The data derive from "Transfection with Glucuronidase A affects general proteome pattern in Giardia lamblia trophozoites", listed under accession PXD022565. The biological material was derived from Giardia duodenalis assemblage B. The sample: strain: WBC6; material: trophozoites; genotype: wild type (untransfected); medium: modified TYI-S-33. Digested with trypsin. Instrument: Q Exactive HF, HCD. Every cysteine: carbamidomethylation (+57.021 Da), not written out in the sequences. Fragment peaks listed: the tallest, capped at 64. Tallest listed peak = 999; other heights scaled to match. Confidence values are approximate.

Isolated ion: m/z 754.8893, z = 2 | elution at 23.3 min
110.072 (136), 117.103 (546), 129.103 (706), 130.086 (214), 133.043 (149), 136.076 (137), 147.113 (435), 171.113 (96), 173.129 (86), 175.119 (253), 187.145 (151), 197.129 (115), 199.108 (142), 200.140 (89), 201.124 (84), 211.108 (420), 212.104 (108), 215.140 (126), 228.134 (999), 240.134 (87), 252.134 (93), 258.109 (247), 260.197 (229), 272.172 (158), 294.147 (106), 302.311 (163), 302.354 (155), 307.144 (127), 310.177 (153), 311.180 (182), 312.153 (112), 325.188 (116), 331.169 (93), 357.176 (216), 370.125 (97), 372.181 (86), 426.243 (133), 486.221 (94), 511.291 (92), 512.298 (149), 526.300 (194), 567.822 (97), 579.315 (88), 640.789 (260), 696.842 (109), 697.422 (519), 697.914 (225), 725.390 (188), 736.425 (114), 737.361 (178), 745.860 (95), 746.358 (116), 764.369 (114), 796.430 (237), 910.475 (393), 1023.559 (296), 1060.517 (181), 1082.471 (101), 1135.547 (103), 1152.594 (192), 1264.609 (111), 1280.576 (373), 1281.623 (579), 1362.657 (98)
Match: VQEELNAAQHELK (confidence 99%)
Modifications: none
Elemental formula: C64H105N19O23
Matched intensity: 44%
Bonds covered: 9 of 12
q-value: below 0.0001
Measured neutral mass: 1507.764 Da
Order not shown by the fragments: V1-Q2, A8-Q9, H10-E11
What each peak is:
  147.113 y1
  260.197 y2
  526.300 y4
  725.390 y6
  796.430 y7
  910.475 y8
  1023.559 y9
  1152.594 y10
  228.134 b2
  357.176 b3
  486.221 b4
  1362.657 b12
  129.103 y1-H2O
  130.086 y1-NH3
  1264.609 y11-NH3
  696.842 y12-NH3²⁺
  211.108 b2-NH3
  200.140 a2
  258.109 internal QE
  110.072 Imm-H